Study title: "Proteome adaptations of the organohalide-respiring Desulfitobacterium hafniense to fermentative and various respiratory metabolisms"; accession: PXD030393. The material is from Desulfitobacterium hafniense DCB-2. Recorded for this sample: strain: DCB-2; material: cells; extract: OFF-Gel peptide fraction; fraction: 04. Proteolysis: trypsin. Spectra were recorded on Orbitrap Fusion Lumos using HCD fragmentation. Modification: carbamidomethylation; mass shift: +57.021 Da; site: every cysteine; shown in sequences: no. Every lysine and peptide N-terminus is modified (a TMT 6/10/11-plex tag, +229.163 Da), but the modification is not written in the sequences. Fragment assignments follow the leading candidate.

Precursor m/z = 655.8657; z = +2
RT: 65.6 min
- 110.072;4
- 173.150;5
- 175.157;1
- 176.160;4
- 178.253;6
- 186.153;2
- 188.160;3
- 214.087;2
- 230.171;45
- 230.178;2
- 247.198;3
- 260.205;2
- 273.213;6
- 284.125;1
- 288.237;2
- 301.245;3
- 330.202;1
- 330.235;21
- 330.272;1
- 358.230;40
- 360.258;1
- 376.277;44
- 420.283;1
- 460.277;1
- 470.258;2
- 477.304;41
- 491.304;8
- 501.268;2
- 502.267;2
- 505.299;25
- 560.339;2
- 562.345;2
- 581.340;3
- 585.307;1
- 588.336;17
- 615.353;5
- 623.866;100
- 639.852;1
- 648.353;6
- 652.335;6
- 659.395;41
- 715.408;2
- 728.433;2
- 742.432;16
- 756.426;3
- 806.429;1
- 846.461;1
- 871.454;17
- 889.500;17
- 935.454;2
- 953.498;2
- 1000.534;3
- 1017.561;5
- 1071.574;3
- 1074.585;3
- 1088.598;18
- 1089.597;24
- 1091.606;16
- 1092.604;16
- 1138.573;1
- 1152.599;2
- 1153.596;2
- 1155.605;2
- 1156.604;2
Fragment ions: 376.277 y1; 491.304 y2; 562.345 y3; 659.395 y4; 330.202 y4++; 806.429 y5; 953.498 y6; 358.230 b1; 505.299 b2; 652.335 b3; 935.454 b6; 742.432 y5-CH4SO; 889.500 y6-CH4SO; 588.336 b3-CH4SO; 756.426 b5-CH4SO; 871.454 b6-CH4SO; 330.235 a1; 477.304 a2; 623.866 precursor-CH4SO++; 284.125 internal PAD; 230.171 intact tag
First choice: QFM[+15.9949]PADK (confident)
Modified residues: oxidation on M3
Chemical formula: C53[13C]8H97N11[15N]2O16S
Calculated monoisotopic mass: 1309.7106 Da
Precursor error: +4.8 ppm
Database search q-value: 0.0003
Protein match: Uncharacterized protein (Dhaf_3720, B8FRH6)
Protein positions: 72-78
Organism: Desulfitobacterium hafniense
Precursor neutral mass: 1309.717 Da
Specificity: one end was not made by the enzyme